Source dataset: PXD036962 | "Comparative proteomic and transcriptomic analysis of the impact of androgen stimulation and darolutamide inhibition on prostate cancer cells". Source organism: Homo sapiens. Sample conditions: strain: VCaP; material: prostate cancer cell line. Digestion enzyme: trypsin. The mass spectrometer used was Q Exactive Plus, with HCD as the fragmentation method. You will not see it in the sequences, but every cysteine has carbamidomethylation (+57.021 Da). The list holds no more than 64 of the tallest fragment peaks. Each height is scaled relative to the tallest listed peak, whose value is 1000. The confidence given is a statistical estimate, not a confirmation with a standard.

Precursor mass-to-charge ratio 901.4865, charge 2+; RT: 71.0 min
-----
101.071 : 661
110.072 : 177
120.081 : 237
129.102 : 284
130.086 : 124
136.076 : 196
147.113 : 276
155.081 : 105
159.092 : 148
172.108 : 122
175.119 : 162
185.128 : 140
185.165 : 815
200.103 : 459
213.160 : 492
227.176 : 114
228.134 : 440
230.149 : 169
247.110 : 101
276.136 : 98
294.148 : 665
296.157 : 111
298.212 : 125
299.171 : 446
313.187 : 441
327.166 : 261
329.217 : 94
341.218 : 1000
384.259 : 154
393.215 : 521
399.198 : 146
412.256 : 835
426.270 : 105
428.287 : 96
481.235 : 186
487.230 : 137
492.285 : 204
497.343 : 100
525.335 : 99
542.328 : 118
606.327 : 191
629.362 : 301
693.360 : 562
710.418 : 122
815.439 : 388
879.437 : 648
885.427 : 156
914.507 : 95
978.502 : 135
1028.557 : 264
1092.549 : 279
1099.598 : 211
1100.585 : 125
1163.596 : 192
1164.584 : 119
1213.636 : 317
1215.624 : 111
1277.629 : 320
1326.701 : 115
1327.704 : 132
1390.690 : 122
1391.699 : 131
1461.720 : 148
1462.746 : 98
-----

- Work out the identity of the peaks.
  101.071 Q immonium | 129.102 y(1)-18 | 130.086 y(1)-17 | 147.113 y(1) | 159.092 W immonium | 172.108 int. QA-28 | 185.128 int. AL | 185.165 a(2) | 200.103 int. QA | 213.160 b(2) | 228.134 int. VQ | 230.149 y(2)-64 | 247.110 int. VM[Oxidation] | 276.136 y(2)-18 | 294.148 y(2) | 299.171 int. VQA | 313.187 int. QAL | 329.217 y(3)-64 | 341.218 b(3) | 384.259 a(4) | 393.215 y(3) | 399.198 int. NANV | 412.256 b(4) | 428.287 y(4)-64 | 487.230 int. NVWS | 492.285 y(4) | 497.343 a(5) | 525.335 b(5) | 542.328 y(5)-64 | 606.327 y(5) | 629.362 y(6)-64 | 693.360 y(6) | 710.418 b(7) | 815.439 y(7)-64 | 879.437 y(7) | 914.507 y(8)-64 | 978.502 y(8) | 1028.557 y(9)-64 | 1092.549 y(9) | 1163.596 y(10) | 1213.636 y(11)-64 | 1277.629 y(11)

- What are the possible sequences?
  IVQALNANVWSNVVM[Oxidation]K
Match probability: 99%

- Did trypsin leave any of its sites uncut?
  No site was missed.

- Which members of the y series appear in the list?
  y1, y2, y3, y4, y5, y6, y7, y8, y9, y10 and y11.